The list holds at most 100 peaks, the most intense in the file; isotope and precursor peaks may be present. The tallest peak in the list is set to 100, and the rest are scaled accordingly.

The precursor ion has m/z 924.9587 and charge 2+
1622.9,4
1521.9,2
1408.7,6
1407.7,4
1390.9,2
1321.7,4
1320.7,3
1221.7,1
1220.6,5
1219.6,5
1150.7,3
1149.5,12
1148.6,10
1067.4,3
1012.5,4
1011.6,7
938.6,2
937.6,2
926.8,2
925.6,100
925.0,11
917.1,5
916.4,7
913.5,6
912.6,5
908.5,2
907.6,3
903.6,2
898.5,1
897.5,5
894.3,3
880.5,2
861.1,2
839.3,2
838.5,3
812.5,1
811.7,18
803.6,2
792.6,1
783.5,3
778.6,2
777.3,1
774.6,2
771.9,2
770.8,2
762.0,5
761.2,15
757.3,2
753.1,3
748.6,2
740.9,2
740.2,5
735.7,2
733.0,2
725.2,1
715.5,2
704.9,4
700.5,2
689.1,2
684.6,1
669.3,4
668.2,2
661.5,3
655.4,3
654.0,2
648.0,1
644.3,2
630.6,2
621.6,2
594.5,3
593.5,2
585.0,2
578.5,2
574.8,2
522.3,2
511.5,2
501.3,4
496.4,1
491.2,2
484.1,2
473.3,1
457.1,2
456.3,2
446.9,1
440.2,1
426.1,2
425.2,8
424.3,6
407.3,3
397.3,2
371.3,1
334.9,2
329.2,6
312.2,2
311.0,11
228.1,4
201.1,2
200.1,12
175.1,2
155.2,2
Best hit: [Carbamidomethyl]-GITISTAHVEYETTNR
Match confidence: possible, 60%
Close rivals: something unlisted - possible, 40%
Precursor neutral mass: 1847.903 Da
Interpreted peaks:
ion	m/z
y1	175.1
a2	200.1
b2	228.1
b3	329.2
b4-H2O	424.3
y4-H2O	473.3
y4	491.2
a5	501.3
y13²⁺	761.2
y6	783.5
y14²⁺	811.7
b8	838.5
b8 M+1	839.3
y7	912.6
parent-H2O²⁺	916.4
b9	937.6
b9 M+1	938.6
y8	1011.6
y8 M+1	1012.5
y9	1148.6
y10	1219.6
y10 M+1	1220.6
y11	1320.7
y12	1407.7

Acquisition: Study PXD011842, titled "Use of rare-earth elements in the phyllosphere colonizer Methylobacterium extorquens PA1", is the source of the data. Sample source (organism): Methylorubrum extorquens PA1. The sample: strain: PA1; material: bacterial cells. Proteins were proteolysed with trypsin. Run on Orbitrap Fusion, fragmented with HCD. Fragment tolerance: 0.5 m/z.